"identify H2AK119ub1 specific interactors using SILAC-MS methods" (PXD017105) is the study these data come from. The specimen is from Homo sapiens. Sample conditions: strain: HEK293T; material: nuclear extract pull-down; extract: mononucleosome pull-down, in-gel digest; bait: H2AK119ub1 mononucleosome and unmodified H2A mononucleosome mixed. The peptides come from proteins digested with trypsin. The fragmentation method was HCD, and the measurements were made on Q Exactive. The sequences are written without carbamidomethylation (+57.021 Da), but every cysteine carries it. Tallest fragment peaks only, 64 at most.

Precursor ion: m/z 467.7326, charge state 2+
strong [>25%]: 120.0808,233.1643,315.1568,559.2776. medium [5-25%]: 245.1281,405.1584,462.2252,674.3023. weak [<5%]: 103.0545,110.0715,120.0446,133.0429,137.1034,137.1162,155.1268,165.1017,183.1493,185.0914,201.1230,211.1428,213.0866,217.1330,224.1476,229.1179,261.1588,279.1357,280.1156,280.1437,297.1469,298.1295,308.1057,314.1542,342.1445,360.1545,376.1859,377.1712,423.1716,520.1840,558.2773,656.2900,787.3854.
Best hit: FIDPFCK(+8.01)
Probability correct: 99%
Mods: a heavy SILAC label on K7
Molecular formula: C38[13C]6H63N7[15N]2O11S
Theoretical neutral mass: 933.4510 Da
Precursor error: -0.3 ppm
Protein's organism: Homo sapiens
Observed mass: 933.451 Da
Fragment ions: 155.13 (y_1); 315.16 (y_2); 462.23 (y_3); 559.28 (y_4); 280.14 (y_4(2+)); 674.30 (y_5); 787.39 (y_6); 261.16 (b_2); 376.19 (b_3); 137.12 (y_1-18); 297.15 (y_2-18); 298.13 (y_2-17); 656.29 (y_5-18); 233.16 (a_2); 185.09 (int DP-28); 201.12 (int ID-28); 213.09 (int DP); 217.13 (int PF-28); 229.12 (int ID); 245.13 (int PF); 308.11 (int FC); 360.15 (int DPF); 405.16 (int PFC); 520.18 (int DPFC); 120.08 (immonium F); 133.04 (immonium C(cam))